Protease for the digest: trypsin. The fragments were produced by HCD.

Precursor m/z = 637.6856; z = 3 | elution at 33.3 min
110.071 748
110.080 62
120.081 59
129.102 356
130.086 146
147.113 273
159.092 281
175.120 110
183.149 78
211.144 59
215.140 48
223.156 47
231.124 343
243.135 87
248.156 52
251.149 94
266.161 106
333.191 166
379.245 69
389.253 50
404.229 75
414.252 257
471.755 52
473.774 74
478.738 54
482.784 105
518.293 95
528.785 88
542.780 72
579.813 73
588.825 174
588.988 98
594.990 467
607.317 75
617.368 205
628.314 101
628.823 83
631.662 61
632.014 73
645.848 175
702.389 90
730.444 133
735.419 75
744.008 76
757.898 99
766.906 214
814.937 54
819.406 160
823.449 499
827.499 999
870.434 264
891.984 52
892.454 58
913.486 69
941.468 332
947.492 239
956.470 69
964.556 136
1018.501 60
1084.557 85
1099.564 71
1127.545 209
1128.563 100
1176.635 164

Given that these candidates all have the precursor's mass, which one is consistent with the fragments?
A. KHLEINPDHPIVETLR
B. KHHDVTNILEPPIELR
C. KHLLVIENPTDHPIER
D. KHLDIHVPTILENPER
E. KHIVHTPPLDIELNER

Choice A (KHLEINPDHPIVETLR). The matched b and y ions number 22 for A, 4 for B, 6 for C, 6 for D and 6 for E.

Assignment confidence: 99%
Matched peaks:
| m/z | ion |
|---|---|
| 175.12 | y1+ +R |
| 389.25 | y3+ +TL |
| 518.29 | y4+ +E |
| 617.37 | y5+ +V |
| 730.44 | y6+ +I |
| 827.50 | y7+ +P |
| 414.25 | y7++ |
| 964.56 | y8+ +H |
| 482.78 | y8++ |
| 1176.64 | y10+ +PD |
| 588.83 | y10++ |
| 645.85 | y11++ +N |
| 702.39 | y12++ +I |
| 766.91 | y13++ +E |
| 823.45 | y14++ +L |
| 891.98 | y15++ +H |
| 594.99 | y15+++ |
| 266.16 | b2+ +KH |
| 379.25 | b3+ +L |
| 735.42 | b6+ +EIN |
| 947.49 | b8+ +PD |
| 1084.56 | b9+ +H |
| 542.78 | b9++ |
| 473.77 | y8-H2O++ |
| 579.81 | y10-H2O++ |
| 757.90 | y13-H2O++ |
| 814.94 | y14-NH3++ |
| 632.01 | precursor-NH3+++ |
| 183.15 | int. PI-CO |
| 211.14 | int. PI |
| 215.14 | int. TL |
| 223.16 | int. HL-CO |
| 243.14 | int. LE |
| 251.15 | int. HL |
| 110.07 | imm(H) |
Likely interfering peptide: RENEVLEAWK, 2+, precursor 637.33. Ions: y1+ 147.11, y2+ 333.19, y3+ 404.23, b7+ 870.43, b8+ 941.47, b9+ 1127.55